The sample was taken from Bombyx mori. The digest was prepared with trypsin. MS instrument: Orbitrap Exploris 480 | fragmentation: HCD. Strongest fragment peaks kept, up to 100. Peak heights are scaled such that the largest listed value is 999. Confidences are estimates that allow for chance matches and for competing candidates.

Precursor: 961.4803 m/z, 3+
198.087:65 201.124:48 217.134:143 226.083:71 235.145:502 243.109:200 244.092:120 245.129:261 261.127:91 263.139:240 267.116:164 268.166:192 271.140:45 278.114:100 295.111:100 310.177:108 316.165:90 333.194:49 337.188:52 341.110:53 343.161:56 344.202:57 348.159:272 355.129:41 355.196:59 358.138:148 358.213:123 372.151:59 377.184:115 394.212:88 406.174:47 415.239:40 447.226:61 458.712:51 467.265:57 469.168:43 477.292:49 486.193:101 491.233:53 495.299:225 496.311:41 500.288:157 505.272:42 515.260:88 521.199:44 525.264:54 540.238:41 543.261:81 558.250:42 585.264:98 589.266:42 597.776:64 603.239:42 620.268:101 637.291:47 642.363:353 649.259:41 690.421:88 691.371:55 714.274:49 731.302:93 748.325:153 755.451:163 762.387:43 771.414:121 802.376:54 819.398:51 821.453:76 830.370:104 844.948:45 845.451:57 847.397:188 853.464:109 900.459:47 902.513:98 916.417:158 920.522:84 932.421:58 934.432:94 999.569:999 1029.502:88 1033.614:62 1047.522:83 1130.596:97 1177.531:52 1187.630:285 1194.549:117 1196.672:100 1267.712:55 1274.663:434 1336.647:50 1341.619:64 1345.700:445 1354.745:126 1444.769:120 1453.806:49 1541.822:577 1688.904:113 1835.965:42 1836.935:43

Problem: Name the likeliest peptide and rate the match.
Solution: VYNQDQVSIM(ox)FPVASGMPFIFK(cam)YK - 0.90

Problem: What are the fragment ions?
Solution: int(SI) 201.124, a2 235.145, int(NQ) 243.109, int(QD) 244.092, b2-H2O 245.129, int(IM(ox)) 261.127, b2 263.139, int(M(ox)F-CO) 267.116, int(PVA) 268.166, int(YN) 278.114, int(M(ox)F) 295.111, y2 310.177, int(FK(cam)) 333.194, int(DQV) 343.161, int(SIM(ox)) 348.159, int(PVAS) 355.196, int(NQD) 358.138, int(PFI) 358.213, int(QDQ) 372.151, b3 377.184, int(YNQ) 406.174, int(VSIM(ox)) 447.226, int(NQDQ) 486.193, int(M(ox)FPV) 491.233, y3 495.299, y7²⁺ 500.288, int(YNQD) 521.199, int(PVASGM) 543.261, b5-NH3 603.239, b5 620.268, y4 642.363, b6-NH3 731.302, b6 748.325, y5 755.451, y13²⁺ 771.414, a7 819.398, b7-NH3 830.370, y14²⁺ 844.948, y14²⁺+i 845.451, b7 847.397, int(PFIFK(cam)Y) 853.464, y6 902.513, b8-H2O 916.417, b8 934.432, y7 999.569, b9-H2O 1029.502, b9 1047.522, b10-NH3 1177.531, y9 1187.630, b10 1194.549, y10 1274.663, b11 1341.619, y11 1345.700, y12 1444.769, y13 1541.822, y14 1688.904

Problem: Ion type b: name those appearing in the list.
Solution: b2, b3, b5, b6, b7, b8, b9, b10 and b11.

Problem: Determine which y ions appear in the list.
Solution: y2, y3, y4, y5, y6, y7, y9, y10, y11, y12, y13 and y14.

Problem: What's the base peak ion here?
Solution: At m/z 999.569 the ion is y7, which denotes the last 7 residues (PFIFKYK), charge 1+.